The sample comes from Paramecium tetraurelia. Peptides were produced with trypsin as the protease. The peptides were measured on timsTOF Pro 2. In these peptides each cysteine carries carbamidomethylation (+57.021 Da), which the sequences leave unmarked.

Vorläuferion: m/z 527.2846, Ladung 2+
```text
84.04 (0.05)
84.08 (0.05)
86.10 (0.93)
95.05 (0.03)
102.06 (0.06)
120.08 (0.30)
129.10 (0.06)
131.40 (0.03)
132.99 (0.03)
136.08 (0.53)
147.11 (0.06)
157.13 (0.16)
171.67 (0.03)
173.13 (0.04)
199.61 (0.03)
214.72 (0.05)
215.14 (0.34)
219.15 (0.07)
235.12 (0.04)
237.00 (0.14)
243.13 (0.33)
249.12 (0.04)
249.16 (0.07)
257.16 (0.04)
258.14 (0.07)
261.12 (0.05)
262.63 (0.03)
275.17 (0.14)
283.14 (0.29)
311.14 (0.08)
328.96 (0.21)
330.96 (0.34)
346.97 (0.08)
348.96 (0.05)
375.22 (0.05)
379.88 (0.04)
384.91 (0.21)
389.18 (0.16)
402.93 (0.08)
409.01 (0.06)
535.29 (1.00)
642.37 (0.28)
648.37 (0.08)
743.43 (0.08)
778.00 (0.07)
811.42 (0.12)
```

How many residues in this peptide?
Residue count: 8.

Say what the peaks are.
84.04 E-H2O immonium, 84.08 K-NH3 immonium, 86.10 L/I immonium, 102.06 E immonium, 129.10 y1-H2O, 136.08 Y immonium, 147.11 y1, 215.14 a2, 243.13 b2, 257.16 y2-H2O, 258.14 y2-NH3, 261.12 internal PY, 275.17 y2, 389.18 internal PYQ, 535.29 y4, 648.37 y5

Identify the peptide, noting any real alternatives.
IEYIPYQK
Estimated probability: 0.95

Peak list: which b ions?
b2.

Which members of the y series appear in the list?
y1, y2, y4 and y5.

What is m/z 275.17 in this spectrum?
m/z 275.17 is due to y2, that is, the last 2 residues (QK), charge 1+.

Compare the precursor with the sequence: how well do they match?
The mass error is +0.4 ppm, as the calculated m/z is 527.2844.